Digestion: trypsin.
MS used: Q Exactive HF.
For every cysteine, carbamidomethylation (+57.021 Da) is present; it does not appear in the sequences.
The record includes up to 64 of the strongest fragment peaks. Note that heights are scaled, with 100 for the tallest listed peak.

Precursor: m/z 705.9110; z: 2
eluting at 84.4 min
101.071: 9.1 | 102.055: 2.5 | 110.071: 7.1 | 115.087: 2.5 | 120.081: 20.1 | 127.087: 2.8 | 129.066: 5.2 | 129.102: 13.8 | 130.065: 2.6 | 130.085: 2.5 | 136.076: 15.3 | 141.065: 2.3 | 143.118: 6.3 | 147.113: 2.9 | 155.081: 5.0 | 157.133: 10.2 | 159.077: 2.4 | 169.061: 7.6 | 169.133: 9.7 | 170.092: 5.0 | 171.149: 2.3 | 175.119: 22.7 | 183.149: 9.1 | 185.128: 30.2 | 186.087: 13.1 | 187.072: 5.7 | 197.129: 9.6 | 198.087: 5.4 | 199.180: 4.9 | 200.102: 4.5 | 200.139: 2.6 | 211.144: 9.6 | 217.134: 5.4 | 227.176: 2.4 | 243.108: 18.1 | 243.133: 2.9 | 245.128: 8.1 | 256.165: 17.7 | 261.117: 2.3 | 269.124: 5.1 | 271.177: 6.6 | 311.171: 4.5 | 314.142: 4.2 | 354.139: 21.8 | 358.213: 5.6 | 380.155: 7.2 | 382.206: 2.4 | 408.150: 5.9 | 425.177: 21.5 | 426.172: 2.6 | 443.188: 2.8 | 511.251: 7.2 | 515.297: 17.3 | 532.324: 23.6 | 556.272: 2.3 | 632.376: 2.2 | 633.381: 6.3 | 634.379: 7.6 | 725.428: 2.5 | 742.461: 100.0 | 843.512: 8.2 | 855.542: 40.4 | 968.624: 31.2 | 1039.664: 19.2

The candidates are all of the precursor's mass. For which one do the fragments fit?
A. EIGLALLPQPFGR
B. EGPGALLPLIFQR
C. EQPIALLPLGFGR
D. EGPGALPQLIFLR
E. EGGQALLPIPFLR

Choice E (EGGQALLPIPFLR).

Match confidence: 0.99
Annotation: 101.071 [immonium Q] | 102.055 [a1+] | 120.081 [immonium F] | 157.133 [int(AL-CO)] | 159.077 [a2+] | 169.061 [b2-H2O+] | 175.119 [y1+] | 183.149 [int(LP-CO)] | 185.128 [int(AL)] | 186.087 [int(GQ)] | 187.072 [b2+] | 199.180 [int(LL-CO)] | 200.102 [int(QA)] | 211.144 [int(LP)] | 217.134 [int(PF-CO)] | 227.176 [int(LL)] | 243.108 [int(GGQ)] | 245.128 [int(PF)] | 271.177 [y2-NH3+] | 354.139 [b4-H2O+] | 358.213 [int(IPF)] | 425.177 [b5-H2O+] | 443.188 [b5+] | 515.297 [y4-NH3+] | 532.324 [y4+] | 556.272 [b6+] | 725.428 [y6-NH3+] | 742.461 [y6+] | 855.542 [y7+] | 968.624 [y8+] | 1039.664 [y9+]